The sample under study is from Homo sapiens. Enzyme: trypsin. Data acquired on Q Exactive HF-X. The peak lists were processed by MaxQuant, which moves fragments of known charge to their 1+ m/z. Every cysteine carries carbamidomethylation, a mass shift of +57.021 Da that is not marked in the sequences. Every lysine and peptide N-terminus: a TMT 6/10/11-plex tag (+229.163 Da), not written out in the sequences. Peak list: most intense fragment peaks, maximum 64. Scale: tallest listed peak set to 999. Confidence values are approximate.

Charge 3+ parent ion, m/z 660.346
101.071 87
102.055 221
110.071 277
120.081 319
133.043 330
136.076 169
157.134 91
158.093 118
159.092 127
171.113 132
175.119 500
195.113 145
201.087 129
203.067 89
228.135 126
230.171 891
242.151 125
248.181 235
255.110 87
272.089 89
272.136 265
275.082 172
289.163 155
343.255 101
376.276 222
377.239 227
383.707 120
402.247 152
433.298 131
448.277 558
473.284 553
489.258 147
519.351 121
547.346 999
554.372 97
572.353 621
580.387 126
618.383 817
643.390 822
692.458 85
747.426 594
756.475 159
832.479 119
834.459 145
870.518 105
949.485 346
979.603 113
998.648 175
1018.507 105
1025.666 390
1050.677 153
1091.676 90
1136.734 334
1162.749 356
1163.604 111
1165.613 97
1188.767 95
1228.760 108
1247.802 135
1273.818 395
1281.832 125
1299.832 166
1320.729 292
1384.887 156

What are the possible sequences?
FAVAESDCNLAVALNR (prob. 99%)

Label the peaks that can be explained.
175.119  y1
289.163  y2
402.247  y3
473.284  y4
572.353  y5
643.390  y6
756.475  y7
870.518  y8
377.239  b1
448.277  b2
547.346  b3
618.383  b4
747.426  b5
834.459  b6
949.485  b7
158.093  y1-NH3
272.136  y2-NH3
519.351  a3
171.113  internal-AV
201.087  internal-AE
203.067  internal-SD
228.135  internal-NL
242.151  internal-AVA
275.082  internal-CN
102.055  Imm-E
120.081  Imm-F
133.043  Imm-C(cam)
230.171  tag ion

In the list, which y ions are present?
y1, y2, y3, y4, y5, y6, y7 and y8.

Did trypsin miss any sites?
Zero.

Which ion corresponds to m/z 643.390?
The signal at m/z 643.390 corresponds to y6, namely the last 6 residues (AVALNR), charge 1+.

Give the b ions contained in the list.
b1, b2, b3, b4, b5, b6 and b7.